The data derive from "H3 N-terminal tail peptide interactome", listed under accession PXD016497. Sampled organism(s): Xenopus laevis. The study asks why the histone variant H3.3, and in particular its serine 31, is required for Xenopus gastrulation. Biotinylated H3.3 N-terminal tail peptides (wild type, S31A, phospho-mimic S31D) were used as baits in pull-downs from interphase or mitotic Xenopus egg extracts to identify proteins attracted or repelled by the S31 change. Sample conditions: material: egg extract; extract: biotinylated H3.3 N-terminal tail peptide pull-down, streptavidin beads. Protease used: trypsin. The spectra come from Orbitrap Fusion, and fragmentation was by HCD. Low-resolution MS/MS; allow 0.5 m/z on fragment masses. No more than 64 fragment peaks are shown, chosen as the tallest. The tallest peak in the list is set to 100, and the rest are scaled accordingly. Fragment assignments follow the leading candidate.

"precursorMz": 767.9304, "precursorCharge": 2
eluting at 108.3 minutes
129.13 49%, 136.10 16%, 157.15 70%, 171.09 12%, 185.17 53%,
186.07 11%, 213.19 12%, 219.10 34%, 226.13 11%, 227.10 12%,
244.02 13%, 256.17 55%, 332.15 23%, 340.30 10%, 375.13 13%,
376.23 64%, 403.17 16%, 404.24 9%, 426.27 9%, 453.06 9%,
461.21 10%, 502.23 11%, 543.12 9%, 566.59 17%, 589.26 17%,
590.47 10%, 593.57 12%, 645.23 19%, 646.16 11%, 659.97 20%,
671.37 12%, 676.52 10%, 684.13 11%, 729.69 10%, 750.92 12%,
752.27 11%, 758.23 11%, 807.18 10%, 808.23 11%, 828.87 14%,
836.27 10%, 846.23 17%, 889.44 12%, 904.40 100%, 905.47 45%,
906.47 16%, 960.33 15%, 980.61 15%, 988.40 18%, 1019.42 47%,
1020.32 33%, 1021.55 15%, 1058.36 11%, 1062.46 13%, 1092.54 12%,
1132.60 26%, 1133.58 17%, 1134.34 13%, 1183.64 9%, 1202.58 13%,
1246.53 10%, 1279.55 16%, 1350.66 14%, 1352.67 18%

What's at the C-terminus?
Lysine (K)

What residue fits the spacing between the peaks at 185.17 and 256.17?
The residue matching the gap of 71.00 is alanine (A), residue mass 71.04.

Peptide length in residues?
Length: 14 residues.

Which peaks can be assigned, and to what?
502.23: y_4, 589.26: y_5 +S, 904.40: y_8 +PAF, 1019.42: y_9 +D, 1132.60: y_10 +L, 1279.55: y_11 +F, 1350.66: y_12 +A, 185.17: b_2 +AI, 256.17: b_3 +A, 403.17: b_4 +F, 129.13: y_1-H2O, 157.15: a_2, 375.13: a_4, 905.47: y_8 iso1, 1020.32: y_9 iso1, 1133.58: y_10 iso1

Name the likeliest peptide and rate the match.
{"AIAFLDPAFSELLK": 0.99}

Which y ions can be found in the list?
y4, y5, y8, y9, y10, y11 and y12.

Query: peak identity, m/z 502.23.
The peak at m/z 502.23 is y_4: the last 4 residues (ELLK), charge 1+.

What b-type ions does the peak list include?
b2, b3 and b4.

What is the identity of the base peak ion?
Assignment for m/z 904.40: y_8, i.e. the last 8 residues (PAFSELLK), charge 1+.